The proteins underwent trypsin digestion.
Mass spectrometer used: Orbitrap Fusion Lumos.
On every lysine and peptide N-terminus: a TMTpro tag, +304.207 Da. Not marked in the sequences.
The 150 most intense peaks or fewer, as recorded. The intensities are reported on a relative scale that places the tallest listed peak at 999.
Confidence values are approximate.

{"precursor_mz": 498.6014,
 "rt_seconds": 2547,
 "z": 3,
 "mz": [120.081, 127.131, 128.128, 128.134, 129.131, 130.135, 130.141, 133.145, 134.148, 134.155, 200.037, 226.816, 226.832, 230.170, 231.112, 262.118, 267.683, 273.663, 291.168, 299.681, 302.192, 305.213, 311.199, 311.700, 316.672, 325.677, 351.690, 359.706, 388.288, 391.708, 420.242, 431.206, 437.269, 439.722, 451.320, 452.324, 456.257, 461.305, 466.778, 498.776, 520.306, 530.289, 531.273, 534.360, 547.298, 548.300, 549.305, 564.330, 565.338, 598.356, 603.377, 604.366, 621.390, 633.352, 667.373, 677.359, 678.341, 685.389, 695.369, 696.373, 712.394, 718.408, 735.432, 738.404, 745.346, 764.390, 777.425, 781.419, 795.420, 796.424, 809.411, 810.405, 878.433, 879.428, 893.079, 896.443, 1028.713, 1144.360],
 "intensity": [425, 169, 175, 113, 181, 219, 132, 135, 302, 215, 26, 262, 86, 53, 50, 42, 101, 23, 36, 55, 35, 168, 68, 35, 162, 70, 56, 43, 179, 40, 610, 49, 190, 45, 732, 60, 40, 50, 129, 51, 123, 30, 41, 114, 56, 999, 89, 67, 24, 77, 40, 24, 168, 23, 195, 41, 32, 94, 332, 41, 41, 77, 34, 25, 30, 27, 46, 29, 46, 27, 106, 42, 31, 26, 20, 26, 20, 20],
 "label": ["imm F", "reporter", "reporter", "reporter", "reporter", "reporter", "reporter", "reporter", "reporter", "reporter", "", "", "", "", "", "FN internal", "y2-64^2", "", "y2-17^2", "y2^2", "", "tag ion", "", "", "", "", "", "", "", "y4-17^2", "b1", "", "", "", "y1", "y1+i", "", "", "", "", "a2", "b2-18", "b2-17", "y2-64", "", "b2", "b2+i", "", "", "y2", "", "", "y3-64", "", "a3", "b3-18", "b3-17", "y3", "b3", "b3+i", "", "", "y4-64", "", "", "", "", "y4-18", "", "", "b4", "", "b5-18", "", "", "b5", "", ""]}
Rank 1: DQFNSM(ox)K (99%)
Chemical formula: C52[13C]14H106N12[15N]4O20S
Theoretical neutral mass: 1492.7841 Da
Matched intensity: 73%
Backbone bonds with an ion: 6 of 6
Neutral mass: 1492.782 Da
Stretches of unproven order: none